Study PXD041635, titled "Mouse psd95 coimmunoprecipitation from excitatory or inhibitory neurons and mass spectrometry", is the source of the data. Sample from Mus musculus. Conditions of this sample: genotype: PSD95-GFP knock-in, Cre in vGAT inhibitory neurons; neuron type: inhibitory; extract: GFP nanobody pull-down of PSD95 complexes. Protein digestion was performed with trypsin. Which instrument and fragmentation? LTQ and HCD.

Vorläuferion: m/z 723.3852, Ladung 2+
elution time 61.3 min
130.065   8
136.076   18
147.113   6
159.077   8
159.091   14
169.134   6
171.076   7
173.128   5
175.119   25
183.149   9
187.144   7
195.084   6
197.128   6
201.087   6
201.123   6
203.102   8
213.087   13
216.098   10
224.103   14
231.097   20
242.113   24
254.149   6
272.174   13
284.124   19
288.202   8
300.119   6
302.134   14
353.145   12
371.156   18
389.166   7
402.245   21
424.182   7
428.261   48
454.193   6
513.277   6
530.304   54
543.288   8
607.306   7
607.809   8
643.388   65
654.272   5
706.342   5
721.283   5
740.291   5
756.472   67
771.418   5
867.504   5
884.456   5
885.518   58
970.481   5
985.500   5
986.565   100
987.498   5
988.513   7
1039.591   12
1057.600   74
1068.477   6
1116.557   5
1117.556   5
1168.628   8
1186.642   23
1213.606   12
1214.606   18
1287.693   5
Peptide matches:
  ASTEATELLQNIR (confidence 0.99)
Error: +2.5 ppm; Backbone bonds with an ion: 11 of 12; From protein: Citron Rho-interacting kinase (Cit, P49025); Organism: Mus musculus; Observed mass: 1444.756 Da; Residues whose order the peaks leave open: A1-S2
Marked peaks:
  986.565 y8
  1057.600 y9
  756.472 y6
  643.388 y5
  885.518 y7
  530.304 y4
  175.119 y1
  242.113 b3-H2O
  1186.642 y10
  402.245 y3
  231.097 internal-TE
  284.124 internal-TEA-H2O
  371.156 b4-H2O
  302.134 internal-TEA
  213.087 internal-TE-H2O
  1039.591 y9-H2O
  159.077 b2
  288.202 y2
  203.102 internal-TE-CO
  1168.628 y10-H2O
  389.166 b4
  201.087 internal-EA
  513.277 y4-NH3
  1287.693 y11
  867.504 y7-H2O